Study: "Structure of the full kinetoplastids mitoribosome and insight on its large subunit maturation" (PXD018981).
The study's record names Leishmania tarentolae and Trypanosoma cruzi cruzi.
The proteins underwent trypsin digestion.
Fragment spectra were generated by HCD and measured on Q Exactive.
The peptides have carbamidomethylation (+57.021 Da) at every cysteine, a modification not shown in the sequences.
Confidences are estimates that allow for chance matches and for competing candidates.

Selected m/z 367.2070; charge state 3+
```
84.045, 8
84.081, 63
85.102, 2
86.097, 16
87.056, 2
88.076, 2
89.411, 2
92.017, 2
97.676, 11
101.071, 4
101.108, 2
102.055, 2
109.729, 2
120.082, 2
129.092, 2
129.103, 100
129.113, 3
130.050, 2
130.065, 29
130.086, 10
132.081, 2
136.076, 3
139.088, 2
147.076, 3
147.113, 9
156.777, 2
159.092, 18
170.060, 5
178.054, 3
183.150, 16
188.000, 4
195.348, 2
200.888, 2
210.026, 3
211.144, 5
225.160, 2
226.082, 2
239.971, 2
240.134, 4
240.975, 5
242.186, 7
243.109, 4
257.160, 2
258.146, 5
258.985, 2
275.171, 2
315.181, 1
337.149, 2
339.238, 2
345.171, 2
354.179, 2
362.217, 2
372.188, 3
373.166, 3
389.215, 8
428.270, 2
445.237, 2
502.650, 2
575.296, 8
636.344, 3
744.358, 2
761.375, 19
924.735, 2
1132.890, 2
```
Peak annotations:
- y1-H2O, 129.103
- Imm-K-NH3, 84.081
- y5, 761.375
- Imm-W, 159.092
- Imm-L/I, 86.097
- a2, 183.150
- y1-NH3, 130.086
- y1, 147.113
- y3, 389.215
- y4, 575.296
- Imm-Q-NH3, 84.045
- y2-NH3, 258.146
- b2, 211.144
- Imm-Q, 101.071
- y3-NH3, 372.188
- y2-H2O, 257.160
- y2, 275.171
- Imm-K, 101.108
- b3, 339.238
- y6++, 445.237
- Imm-N, 87.056
First choice: PLKWWNQK
Posterior probability: 99%
Next best: -
Mods: none
Formula: C54H78N14O11
Monoisotopic mass: 1098.5974 Da
Share of listed intensity explained: 68%
Bond coverage: 6 of 7
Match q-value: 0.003
Source protein: Uncharacterized protein (LtaPh_1503300, A0A640KHI2)
Residues: 557-564
Species: Leishmania tarentolae
Order taken from the database: P1-L2